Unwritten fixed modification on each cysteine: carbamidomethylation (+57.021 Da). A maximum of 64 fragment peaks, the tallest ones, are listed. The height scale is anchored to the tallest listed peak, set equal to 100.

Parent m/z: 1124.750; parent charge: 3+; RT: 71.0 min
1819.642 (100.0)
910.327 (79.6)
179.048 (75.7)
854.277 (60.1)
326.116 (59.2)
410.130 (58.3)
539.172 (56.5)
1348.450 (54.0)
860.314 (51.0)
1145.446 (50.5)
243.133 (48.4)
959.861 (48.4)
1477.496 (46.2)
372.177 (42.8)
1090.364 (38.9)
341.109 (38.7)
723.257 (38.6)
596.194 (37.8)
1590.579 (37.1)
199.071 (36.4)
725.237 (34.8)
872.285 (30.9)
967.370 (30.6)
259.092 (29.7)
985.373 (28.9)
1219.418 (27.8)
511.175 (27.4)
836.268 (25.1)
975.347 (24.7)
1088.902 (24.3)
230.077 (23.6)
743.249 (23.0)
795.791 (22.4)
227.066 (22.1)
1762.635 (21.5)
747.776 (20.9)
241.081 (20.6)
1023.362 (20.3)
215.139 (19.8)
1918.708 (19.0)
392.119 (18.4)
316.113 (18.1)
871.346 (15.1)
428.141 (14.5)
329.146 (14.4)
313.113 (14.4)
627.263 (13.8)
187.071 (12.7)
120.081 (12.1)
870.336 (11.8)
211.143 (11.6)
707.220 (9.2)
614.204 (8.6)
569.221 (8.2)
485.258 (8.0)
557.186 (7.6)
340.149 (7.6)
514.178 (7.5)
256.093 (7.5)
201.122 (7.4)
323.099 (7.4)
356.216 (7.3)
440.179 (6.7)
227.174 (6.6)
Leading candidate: EDNS(+79.97)EGEEILEEVGGDLEEEDDHHMEFC, very strong, 99%
Mods: phosphorylation on S4; Formula: C133H195N34O63PS2; Theoretical neutral mass: 3371.2279 Da; Backbone bonds with an ion: 15 of 27; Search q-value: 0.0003; Protein: Chromodomain-helicase-DNA-binding protein 4 (CHD4, Q14839); Species: Homo sapiens
Annotation:
y1: 179.048
y2: 326.116
y5: 723.257
y6: 860.314
y7: 975.347
y8: 1090.364
y9: 1219.418
y10: 1348.450
y11: 1477.496
y12: 1590.579
y12^2: 795.791
y14: 1762.635
y15: 1819.642
y15^2: 910.327
y16: 1918.708
y16^2: 959.861
y18^2: 1088.902
y19^2: 1145.446
b2-H2O: 227.066
b3-H2O: 341.109
b4-H3PO4: 428.141
b5-H3PO4: 557.186
b6-H3PO4: 614.204
b7-H3PO4: 743.249
b8-H3PO4: 872.285
b9-H3PO4: 985.373
internal EG: 187.071
internal EI-CO: 215.139
internal IL: 227.174
internal DN: 230.077
internal EE-H2O: 241.081
internal EI: 243.133
internal EE: 259.092
internal EGE: 316.113
internal VGGD: 329.146
internal EIL: 356.216
internal EEI: 372.177
internal EEIL: 485.258
Imm-F: 120.081

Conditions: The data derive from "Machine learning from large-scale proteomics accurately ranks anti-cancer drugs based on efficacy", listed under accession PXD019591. The analysed material came from Homo sapiens. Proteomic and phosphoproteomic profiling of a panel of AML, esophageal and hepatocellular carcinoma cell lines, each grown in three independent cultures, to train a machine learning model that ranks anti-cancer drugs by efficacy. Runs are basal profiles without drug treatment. Sample details: material: cancer cell line. The enzyme used for digestion was trypsin. The instrument used was Q Exactive Plus.